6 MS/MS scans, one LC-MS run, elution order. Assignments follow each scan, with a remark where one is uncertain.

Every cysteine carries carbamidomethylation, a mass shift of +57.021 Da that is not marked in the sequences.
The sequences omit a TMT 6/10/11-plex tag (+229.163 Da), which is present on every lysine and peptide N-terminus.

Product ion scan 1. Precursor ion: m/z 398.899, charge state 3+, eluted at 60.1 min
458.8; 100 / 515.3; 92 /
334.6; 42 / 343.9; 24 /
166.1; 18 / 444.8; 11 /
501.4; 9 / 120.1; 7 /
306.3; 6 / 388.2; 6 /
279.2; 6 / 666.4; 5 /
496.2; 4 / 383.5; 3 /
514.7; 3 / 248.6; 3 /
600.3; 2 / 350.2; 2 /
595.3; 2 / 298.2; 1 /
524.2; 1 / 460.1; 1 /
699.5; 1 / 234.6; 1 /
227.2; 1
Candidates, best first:
1. EHVAHLLF (near certain)
Monoisotopic mass: 1193.6760 Da
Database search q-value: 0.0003
Species: Homo sapiens
Precursor neutral mass: 1193.675 Da
Ions assigned:
458.8; 100 (b6++) / 515.3; 92 (b7++) /
334.6; 42 (n/a) / 343.9; 24 (b7+++) /
166.1; 18 (y1) / 444.8; 11 (n/a) /
501.4; 9 (n/a) / 120.1; 7 (imm F) /
306.3; 6 (n/a) / 388.2; 6 (n/a) /
279.2; 6 (y2) / 666.4; 5 (b4) /
496.2; 4 (b2) / 383.5; 3 (n/a) /
514.7; 3 (n/a) / 248.6; 3 (b2++) /
600.3; 2 (y5) / 350.2; 2 (y6++) /
595.3; 2 (b3) / 298.2; 1 (n/a) /
524.2; 1 (n/a) / 460.1; 1 (n/a) /
699.5; 1 (y6) / 234.6; 1 (n/a) /
227.2; 1 (n/a)

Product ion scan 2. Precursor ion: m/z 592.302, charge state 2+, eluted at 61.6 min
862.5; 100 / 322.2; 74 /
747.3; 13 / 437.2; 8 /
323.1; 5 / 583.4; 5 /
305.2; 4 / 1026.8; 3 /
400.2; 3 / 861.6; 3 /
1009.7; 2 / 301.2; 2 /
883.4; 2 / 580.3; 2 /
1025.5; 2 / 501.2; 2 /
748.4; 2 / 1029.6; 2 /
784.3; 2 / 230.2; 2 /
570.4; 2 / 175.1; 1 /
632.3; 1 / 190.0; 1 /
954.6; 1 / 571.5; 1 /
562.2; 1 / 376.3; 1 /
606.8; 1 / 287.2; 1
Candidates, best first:
1. AVTMDDFR (near certain)
Monoisotopic mass: 1182.5906 Da
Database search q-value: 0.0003
Species: Homo sapiens
Precursor neutral mass: 1182.589 Da
Ions assigned:
862.5; 100 (b6) / 322.2; 74 (y2) /
747.3; 13 (b5) / 437.2; 8 (y3) /
323.1; 5 (n/a) / 583.4; 5 (prec-H2O++) /
305.2; 4 (y2-NH3) / 1026.8; 3 (n/a) /
400.2; 3 (b2) / 861.6; 3 (n/a) /
1009.7; 2 (n/a) / 301.2; 2 (b1) /
883.4; 2 (y7) / 580.3; 2 (n/a) /
1025.5; 2 (n/a) / 501.2; 2 (n/a) /
748.4; 2 (b5 iso1) / 1029.6; 2 (n/a) /
784.3; 2 (n/a) / 230.2; 2 (n/a) /
570.4; 2 (n/a) / 175.1; 1 (y1) /
632.3; 1 (b4) / 190.0; 1 (n/a) /
954.6; 1 (n/a) / 571.5; 1 (n/a) /
562.2; 1 (n/a) / 376.3; 1 (n/a) /
606.8; 1 (n/a) / 287.2; 1 (n/a)

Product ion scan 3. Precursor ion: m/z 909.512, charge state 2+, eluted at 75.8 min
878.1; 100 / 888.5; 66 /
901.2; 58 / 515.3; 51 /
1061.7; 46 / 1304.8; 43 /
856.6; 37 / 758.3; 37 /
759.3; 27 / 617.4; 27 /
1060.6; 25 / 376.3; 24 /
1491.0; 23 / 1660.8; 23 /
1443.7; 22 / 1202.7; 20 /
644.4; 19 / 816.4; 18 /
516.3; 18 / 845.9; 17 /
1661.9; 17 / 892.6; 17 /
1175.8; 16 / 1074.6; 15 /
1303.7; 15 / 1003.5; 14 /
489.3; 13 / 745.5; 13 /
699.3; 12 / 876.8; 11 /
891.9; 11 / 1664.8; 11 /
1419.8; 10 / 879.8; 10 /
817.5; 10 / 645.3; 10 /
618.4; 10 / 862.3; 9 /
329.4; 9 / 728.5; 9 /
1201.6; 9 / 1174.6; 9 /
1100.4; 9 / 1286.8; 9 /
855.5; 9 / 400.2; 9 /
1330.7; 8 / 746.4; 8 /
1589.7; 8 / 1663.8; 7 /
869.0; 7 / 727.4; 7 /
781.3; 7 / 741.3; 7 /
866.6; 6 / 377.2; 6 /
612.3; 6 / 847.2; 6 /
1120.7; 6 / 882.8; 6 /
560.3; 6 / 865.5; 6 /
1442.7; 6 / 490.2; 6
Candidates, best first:
1. VADENPFAQGALK (near certain)
Monoisotopic mass: 1817.0089 Da
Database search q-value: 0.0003
Species: Homo sapiens
Precursor neutral mass: 1817.009 Da
Ions assigned:
878.1; 100 (n/a) / 888.5; 66 (n/a) /
901.2; 58 (n/a) / 515.3; 51 (b3) /
1061.7; 46 (n/a) / 1304.8; 43 (n/a) /
856.6; 37 (n/a) / 758.3; 37 (b5) /
759.3; 27 (n/a) / 617.4; 27 (y4) /
1060.6; 25 (y8) / 376.3; 24 (y1) /
1491.0; 23 (n/a) / 1660.8; 23 (n/a) /
1443.7; 22 (n/a) / 1202.7; 20 (n/a) /
644.4; 19 (b4) / 816.4; 18 (y6) /
516.3; 18 (b3 iso1) / 845.9; 17 (n/a) /
1661.9; 17 (n/a) / 892.6; 17 (n/a) /
1175.8; 16 (n/a) / 1074.6; 15 (n/a) /
1303.7; 15 (y10) / 1003.5; 14 (n/a) /
489.3; 13 (y2) / 745.5; 13 (y5) /
699.3; 12 (n/a) / 876.8; 11 (n/a) /
891.9; 11 (n/a) / 1664.8; 11 (n/a) /
1419.8; 10 (n/a) / 879.8; 10 (n/a) /
817.5; 10 (y6 iso1) / 645.3; 10 (b4 iso1) /
618.4; 10 (y4 iso1) / 862.3; 9 (n/a) /
329.4; 9 (b1) / 728.5; 9 (y5-NH3) /
1201.6; 9 (b9) / 1174.6; 9 (y9) /
1100.4; 9 (n/a) / 1286.8; 9 (y10-NH3) /
855.5; 9 (b6) / 400.2; 9 (b2) /
1330.7; 8 (n/a) / 746.4; 8 (n/a) /
1589.7; 8 (n/a) / 1663.8; 7 (n/a) /
869.0; 7 (n/a) / 727.4; 7 (y5-H2O) /
781.3; 7 (n/a) / 741.3; 7 (b5-NH3) /
866.6; 6 (n/a) / 377.2; 6 (y1 iso1) /
612.3; 6 (n/a) / 847.2; 6 (n/a) /
1120.7; 6 (n/a) / 882.8; 6 (n/a) /
560.3; 6 (y3) / 865.5; 6 (n/a) /
1442.7; 6 (b12) / 490.2; 6 (y2 iso1)

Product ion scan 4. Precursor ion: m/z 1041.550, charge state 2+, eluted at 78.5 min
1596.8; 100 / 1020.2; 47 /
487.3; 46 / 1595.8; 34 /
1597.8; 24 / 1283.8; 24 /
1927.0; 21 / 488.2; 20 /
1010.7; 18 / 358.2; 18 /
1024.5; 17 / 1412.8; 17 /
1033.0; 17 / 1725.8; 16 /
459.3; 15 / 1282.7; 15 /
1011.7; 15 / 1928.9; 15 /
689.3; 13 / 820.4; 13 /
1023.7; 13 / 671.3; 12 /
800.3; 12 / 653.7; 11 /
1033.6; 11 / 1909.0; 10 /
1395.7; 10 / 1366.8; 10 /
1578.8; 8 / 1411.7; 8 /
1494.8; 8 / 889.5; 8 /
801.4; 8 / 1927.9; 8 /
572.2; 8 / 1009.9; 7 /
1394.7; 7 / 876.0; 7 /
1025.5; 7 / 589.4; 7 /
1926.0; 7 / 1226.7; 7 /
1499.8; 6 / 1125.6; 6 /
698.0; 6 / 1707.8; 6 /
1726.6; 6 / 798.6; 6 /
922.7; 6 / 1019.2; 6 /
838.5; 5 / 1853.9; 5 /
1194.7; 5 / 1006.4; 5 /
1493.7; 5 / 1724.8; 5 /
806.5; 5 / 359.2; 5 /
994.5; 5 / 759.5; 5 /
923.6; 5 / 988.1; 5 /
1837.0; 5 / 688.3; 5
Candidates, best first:
1. QEPSQ(deam)GTTTYAVTSILR (toss-up)
Precursor neutral mass: 2081.085 Da
Ions assigned:
1596.8; 100 (n/a) / 1020.2; 47 (n/a) /
487.3; 46 (b2) / 1595.8; 34 (y15) /
1597.8; 24 (n/a) / 1283.8; 24 (n/a) /
1927.0; 21 (n/a) / 488.2; 20 (n/a) /
1010.7; 18 (n/a) / 358.2; 18 (b1) /
1024.5; 17 (n/a) / 1412.8; 17 (n/a) /
1033.0; 17 (n/a) / 1725.8; 16 (n/a) /
459.3; 15 (a2) / 1282.7; 15 (y12) /
1011.7; 15 (n/a) / 1928.9; 15 (n/a) /
689.3; 13 (n/a) / 820.4; 13 (n/a) /
1023.7; 13 (y9) / 671.3; 12 (b4) /
800.3; 12 (b5) / 653.7; 11 (n/a) /
1033.6; 11 (n/a) / 1909.0; 10 (n/a) /
1395.7; 10 (n/a) / 1366.8; 10 (n/a) /
1578.8; 8 (y15-NH3) / 1411.7; 8 (y13) /
1494.8; 8 (n/a) / 889.5; 8 (n/a) /
801.4; 8 (n/a) / 1927.9; 8 (n/a) /
572.2; 8 (n/a) / 1009.9; 7 (n/a) /
1394.7; 7 (n/a) / 876.0; 7 (n/a) /
1025.5; 7 (n/a) / 589.4; 7 (y5) /
1926.0; 7 (n/a) / 1226.7; 7 (n/a) /
1499.8; 6 (n/a) / 1125.6; 6 (n/a) /
698.0; 6 (n/a) / 1707.8; 6 (y16-NH3) /
1726.6; 6 (n/a) / 798.6; 6 (y15++) /
922.7; 6 (y8) / 1019.2; 6 (n/a) /
838.5; 5 (n/a) / 1853.9; 5 (n/a) /
1194.7; 5 (n/a) / 1006.4; 5 (n/a) /
1493.7; 5 (b12) / 1724.8; 5 (y16) /
806.5; 5 (n/a) / 359.2; 5 (b1 iso1) /
994.5; 5 (n/a) / 759.5; 5 (y7) /
923.6; 5 (n/a) / 988.1; 5 (n/a) /
1837.0; 5 (n/a) / 688.3; 5 (y6)

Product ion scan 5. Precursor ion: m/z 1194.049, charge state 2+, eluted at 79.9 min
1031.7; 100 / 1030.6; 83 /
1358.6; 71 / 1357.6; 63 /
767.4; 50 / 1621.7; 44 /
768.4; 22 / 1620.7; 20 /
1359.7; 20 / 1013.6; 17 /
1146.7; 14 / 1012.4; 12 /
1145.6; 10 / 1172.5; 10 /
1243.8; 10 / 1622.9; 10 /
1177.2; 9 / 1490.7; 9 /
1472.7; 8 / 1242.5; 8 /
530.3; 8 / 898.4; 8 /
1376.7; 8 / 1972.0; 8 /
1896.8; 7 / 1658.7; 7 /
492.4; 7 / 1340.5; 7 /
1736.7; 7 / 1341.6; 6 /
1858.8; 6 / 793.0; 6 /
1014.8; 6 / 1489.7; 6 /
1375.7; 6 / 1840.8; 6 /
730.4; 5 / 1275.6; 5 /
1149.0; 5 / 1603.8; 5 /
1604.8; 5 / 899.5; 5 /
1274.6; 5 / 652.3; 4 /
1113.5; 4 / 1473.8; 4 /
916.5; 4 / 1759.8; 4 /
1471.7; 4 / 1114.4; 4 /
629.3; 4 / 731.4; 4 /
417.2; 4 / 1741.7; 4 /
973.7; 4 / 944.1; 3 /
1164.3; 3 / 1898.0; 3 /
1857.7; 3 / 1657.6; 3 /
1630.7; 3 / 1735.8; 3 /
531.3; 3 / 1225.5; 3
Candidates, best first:
1. VYCDMNTEN(deam)GGWTVIQNR (near certain)
Monoisotopic mass: 2386.0885 Da
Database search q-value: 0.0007
Species: Homo sapiens
Precursor neutral mass: 2386.083 Da
Ions assigned:
1031.7; 100 (n/a) / 1030.6; 83 (y9) /
1358.6; 71 (y12-NH3) / 1357.6; 63 (b9) /
767.4; 50 (b4) / 1621.7; 44 (n/a) /
768.4; 22 (b4 iso1) / 1620.7; 20 (y14) /
1359.7; 20 (y12-NH3 iso1) / 1013.6; 17 (y9-NH3) /
1146.7; 14 (n/a) / 1012.4; 12 (b6) /
1145.6; 10 (y10) / 1172.5; 10 (n/a) /
1243.8; 10 (n/a) / 1622.9; 10 (n/a) /
1177.2; 9 (n/a) / 1490.7; 9 (n/a) /
1472.7; 8 (y13-NH3) / 1242.5; 8 (b8) /
530.3; 8 (y4) / 898.4; 8 (b5) /
1376.7; 8 (n/a) / 1972.0; 8 (n/a) /
1896.8; 7 (n/a) / 1658.7; 7 (n/a) /
492.4; 7 (b2) / 1340.5; 7 (b9-NH3) /
1736.7; 7 (n/a) / 1341.6; 6 (b9-NH3 iso1) /
1858.8; 6 (n/a) / 793.0; 6 (n/a) /
1014.8; 6 (n/a) / 1489.7; 6 (y13) /
1375.7; 6 (y12) / 1840.8; 6 (b14-NH3) /
730.4; 5 (y6) / 1275.6; 5 (n/a) /
1149.0; 5 (n/a) / 1603.8; 5 (y14-NH3) /
1604.8; 5 (y14-NH3 iso1) / 899.5; 5 (n/a) /
1274.6; 5 (y11) / 652.3; 4 (b3) /
1113.5; 4 (b7) / 1473.8; 4 (y13-NH3 iso1) /
916.5; 4 (y7) / 1759.8; 4 (n/a) /
1471.7; 4 (n/a) / 1114.4; 4 (n/a) /
629.3; 4 (y5) / 731.4; 4 (n/a) /
417.2; 4 (y3) / 1741.7; 4 (b13-NH3) /
973.7; 4 (y8) / 944.1; 3 (n/a) /
1164.3; 3 (n/a) / 1898.0; 3 (n/a) /
1857.7; 3 (b14) / 1657.6; 3 (b12) /
1630.7; 3 (n/a) / 1735.8; 3 (y15) /
531.3; 3 (y4 iso1) / 1225.5; 3 (b8-NH3)

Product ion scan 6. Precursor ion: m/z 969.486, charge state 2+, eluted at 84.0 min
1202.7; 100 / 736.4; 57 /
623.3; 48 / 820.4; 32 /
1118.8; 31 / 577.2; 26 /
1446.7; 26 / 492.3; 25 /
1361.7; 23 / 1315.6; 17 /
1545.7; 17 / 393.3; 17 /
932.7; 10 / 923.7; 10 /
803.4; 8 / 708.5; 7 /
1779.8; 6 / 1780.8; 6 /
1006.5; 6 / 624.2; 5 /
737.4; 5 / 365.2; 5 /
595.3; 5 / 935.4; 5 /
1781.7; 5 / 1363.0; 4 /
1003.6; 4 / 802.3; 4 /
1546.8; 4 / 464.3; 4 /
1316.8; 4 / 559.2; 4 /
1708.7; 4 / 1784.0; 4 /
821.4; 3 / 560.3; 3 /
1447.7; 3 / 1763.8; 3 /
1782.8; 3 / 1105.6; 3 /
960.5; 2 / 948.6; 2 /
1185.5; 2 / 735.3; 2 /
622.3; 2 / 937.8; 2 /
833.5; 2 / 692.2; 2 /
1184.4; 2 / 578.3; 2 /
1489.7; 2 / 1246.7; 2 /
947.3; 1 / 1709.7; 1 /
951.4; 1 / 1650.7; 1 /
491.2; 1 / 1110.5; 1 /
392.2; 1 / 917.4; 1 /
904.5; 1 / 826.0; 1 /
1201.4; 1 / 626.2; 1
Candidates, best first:
1. YVMLPVADQDQ(deam)CIR (very likely)
Monoisotopic mass: 1936.9590 Da
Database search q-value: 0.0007
Species: Homo sapiens
Precursor neutral mass: 1936.957 Da
Ions assigned:
1202.7; 100 (y10) / 736.4; 57 (b4) /
623.3; 48 (b3) / 820.4; 32 (y6) /
1118.8; 31 (b8) / 577.2; 26 (y4) /
1446.7; 26 (y12) / 492.3; 25 (b2) /
1361.7; 23 (b10) / 1315.6; 17 (y11) /
1545.7; 17 (y13) / 393.3; 17 (b1) /
932.7; 10 (b6) / 923.7; 10 (n/a) /
803.4; 8 (y6-NH3) / 708.5; 7 (a4) /
1779.8; 6 (n/a) / 1780.8; 6 (n/a) /
1006.5; 6 (y8) / 624.2; 5 (b3 iso1) /
737.4; 5 (b4 iso1) / 365.2; 5 (a1) /
595.3; 5 (a3) / 935.4; 5 (y7) /
1781.7; 5 (n/a) / 1363.0; 4 (n/a) /
1003.6; 4 (b7) / 802.3; 4 (y6-H2O) /
1546.8; 4 (y13 iso1) / 464.3; 4 (a2) /
1316.8; 4 (y11 iso1) / 559.2; 4 (y4-H2O) /
1708.7; 4 (n/a) / 1784.0; 4 (n/a) /
821.4; 3 (y6 iso1) / 560.3; 3 (n/a) /
1447.7; 3 (y12 iso1) / 1763.8; 3 (b13) /
1782.8; 3 (n/a) / 1105.6; 3 (y9) /
960.5; 2 (prec-H2O++) / 948.6; 2 (n/a) /
1185.5; 2 (y10-NH3) / 735.3; 2 (n/a) /
622.3; 2 (n/a) / 937.8; 2 (n/a) /
833.5; 2 (b5) / 692.2; 2 (n/a) /
1184.4; 2 (n/a) / 578.3; 2 (y4 iso1) /
1489.7; 2 (n/a) / 1246.7; 2 (b9) /
947.3; 1 (n/a) / 1709.7; 1 (n/a) /
951.4; 1 (n/a) / 1650.7; 1 (b12) /
491.2; 1 (n/a) / 1110.5; 1 (n/a) /
392.2; 1 (n/a) / 917.4; 1 (y7-H2O) /
904.5; 1 (n/a) / 826.0; 1 (n/a) /
1201.4; 1 (n/a) / 626.2; 1 (n/a)

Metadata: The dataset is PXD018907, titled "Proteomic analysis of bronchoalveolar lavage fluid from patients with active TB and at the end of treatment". Biological source: Homo sapiens. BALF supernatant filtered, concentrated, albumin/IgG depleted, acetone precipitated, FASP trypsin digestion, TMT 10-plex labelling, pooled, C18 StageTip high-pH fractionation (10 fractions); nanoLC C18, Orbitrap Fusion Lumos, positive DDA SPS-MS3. Digestion was done with trypsin. Spectra were acquired by CID fragmentation; the instrument was Orbitrap Fusion Lumos. MS2 resolution: low (0.5 m/z tolerance).